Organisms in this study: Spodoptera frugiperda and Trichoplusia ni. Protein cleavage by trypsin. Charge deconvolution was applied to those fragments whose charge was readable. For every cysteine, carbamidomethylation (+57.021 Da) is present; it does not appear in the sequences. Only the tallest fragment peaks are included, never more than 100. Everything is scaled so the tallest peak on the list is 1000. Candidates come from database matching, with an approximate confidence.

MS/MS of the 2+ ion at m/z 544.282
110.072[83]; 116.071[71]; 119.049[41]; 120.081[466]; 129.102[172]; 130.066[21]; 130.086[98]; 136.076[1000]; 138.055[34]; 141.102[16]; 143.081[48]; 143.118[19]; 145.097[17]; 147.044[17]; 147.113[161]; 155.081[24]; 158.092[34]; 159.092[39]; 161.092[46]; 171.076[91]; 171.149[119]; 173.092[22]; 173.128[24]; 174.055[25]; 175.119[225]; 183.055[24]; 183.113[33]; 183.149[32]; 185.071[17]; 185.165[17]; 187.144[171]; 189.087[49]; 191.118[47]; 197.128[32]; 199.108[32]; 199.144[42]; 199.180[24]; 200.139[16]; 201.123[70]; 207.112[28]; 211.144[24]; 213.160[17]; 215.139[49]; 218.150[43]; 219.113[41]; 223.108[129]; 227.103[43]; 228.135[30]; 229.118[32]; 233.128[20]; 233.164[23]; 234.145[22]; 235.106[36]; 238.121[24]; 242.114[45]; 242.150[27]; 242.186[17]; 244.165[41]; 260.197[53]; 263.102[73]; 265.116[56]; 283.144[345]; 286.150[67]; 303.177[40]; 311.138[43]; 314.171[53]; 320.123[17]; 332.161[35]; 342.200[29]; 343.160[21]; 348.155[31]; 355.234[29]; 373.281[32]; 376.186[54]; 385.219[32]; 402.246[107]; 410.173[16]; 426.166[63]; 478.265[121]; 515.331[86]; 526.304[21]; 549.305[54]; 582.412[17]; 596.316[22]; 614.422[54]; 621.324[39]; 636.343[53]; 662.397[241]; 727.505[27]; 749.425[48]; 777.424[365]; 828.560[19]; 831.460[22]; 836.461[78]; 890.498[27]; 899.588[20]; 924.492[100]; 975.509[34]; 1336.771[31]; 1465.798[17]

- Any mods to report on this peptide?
  No modifications to list.

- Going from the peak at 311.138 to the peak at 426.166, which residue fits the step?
  The two peaks differ by 115.028; this matches aspartate (D), residue mass 115.027.

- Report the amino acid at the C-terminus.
  R, that is, arginine.

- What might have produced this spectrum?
  #1 YFDFIVQR	0.99

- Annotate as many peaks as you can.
  120.081 -> immonium F, 136.076 -> immonium Y, 158.092 -> y1-NH3, 175.119 -> y1, 185.165 -> int. IV-CO, 200.139 -> int. VQ-CO, 213.160 -> int. IV, 228.135 -> int. VQ, 235.106 -> int. FD-CO, 263.102 -> int. FD, 283.144 -> a2, 286.150 -> y2-NH3, 303.177 -> y2, 311.138 -> b2, 376.186 -> int. DFI, 385.219 -> y3-NH3, 402.246 -> y3, 410.173 -> int. FDF, 426.166 -> b3, 515.331 -> y4, 662.397 -> y5, 777.424 -> y6, 924.492 -> y7